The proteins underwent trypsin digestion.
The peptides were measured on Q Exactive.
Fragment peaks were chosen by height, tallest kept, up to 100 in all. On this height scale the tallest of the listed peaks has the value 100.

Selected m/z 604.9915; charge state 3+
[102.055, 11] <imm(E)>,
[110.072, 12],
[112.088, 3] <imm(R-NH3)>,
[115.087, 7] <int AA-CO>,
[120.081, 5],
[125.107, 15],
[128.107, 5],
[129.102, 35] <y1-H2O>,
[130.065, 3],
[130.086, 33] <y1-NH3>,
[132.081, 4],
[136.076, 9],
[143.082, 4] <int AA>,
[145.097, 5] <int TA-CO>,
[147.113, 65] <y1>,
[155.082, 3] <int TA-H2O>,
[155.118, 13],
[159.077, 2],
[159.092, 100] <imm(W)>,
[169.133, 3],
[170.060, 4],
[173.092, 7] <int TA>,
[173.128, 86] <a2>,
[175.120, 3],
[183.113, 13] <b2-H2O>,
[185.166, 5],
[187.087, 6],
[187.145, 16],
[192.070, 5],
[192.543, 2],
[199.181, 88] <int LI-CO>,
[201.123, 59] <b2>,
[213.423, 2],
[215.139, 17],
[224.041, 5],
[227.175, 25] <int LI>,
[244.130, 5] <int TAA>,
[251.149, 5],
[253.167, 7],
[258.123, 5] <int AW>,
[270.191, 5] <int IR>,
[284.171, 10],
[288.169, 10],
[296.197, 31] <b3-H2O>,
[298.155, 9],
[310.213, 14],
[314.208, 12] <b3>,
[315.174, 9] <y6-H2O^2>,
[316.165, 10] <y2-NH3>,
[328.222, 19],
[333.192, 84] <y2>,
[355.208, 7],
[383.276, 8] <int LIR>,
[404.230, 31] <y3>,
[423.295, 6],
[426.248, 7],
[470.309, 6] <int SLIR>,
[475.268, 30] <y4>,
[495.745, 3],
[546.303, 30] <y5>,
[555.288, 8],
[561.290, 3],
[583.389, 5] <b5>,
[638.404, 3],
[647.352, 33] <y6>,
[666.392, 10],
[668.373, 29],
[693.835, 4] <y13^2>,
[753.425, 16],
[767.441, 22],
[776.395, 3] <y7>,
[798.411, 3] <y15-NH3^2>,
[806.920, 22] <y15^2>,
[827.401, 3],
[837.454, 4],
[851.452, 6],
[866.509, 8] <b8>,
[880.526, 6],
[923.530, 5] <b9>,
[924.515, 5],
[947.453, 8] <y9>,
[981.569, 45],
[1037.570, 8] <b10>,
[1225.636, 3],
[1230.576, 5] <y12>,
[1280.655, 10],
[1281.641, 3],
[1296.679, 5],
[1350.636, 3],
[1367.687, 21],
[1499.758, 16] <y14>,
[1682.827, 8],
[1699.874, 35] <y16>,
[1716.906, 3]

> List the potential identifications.
LSLIRPADGNETAAAWK
How sure: 0.99
Lower-ranked matches: none

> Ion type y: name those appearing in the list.
y1, y2, y3, y4, y5, y6, y7, y9, y12, y13, y14, y15 and y16.

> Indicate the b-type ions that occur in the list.
b2, b3, b5, b8, b9 and b10.

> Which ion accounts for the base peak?
The identity of the m/z 159.092 peak is imm(W): the immonium ion of tryptophan.

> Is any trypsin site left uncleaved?
Zero.